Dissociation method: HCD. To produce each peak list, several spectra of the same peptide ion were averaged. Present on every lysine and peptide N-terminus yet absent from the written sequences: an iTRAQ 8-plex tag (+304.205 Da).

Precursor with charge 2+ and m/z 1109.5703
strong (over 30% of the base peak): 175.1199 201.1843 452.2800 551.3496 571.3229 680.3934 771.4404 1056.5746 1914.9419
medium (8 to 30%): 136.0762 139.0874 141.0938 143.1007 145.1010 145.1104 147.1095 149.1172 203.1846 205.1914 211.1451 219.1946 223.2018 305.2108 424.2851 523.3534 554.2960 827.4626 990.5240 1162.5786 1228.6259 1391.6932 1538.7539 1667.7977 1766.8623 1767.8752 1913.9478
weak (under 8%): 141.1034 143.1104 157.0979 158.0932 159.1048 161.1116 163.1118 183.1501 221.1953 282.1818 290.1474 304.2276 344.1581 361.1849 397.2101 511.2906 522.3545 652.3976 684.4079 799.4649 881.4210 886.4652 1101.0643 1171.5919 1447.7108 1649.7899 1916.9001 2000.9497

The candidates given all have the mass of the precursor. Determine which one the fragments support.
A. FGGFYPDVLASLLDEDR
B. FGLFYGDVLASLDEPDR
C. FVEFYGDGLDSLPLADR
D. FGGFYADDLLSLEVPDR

Which one? C, FVEFYGDGLDSLPLADR. Series b and y, matched ions: 4 for A, 4 for B, 21 for C and 4 for D.

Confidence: 99%
Interpreted peaks:
Y immonium 136.0762
y1-NH3 158.0932
y1 175.1199
LP-CO internal 183.1501
LP internal 211.1451
PLA internal 282.1818
y2 290.1474
cleaved tag 305.2108
y3-NH3 344.1581
y3 361.1849
PLAD internal 397.2101
a1 424.2851
b1 452.2800
a2 523.3534
b2 551.3496
y5-NH3 554.2960
y5 571.3229
a3 652.3976
b3 680.3934
y6 684.4079
y7 771.4404
a4 799.4649
b4 827.4626
y8 886.4652
b5 990.5240
y10 1056.5746
precursor-NH3^2 1101.0643
b7 1162.5786
y11 1171.5919
y12 1228.6259
y13 1391.6932
b10 1447.7108
y14 1538.7539
y15-H2O 1649.7899
y15 1667.7977
y16 1766.8623
y16 isotope 1767.8752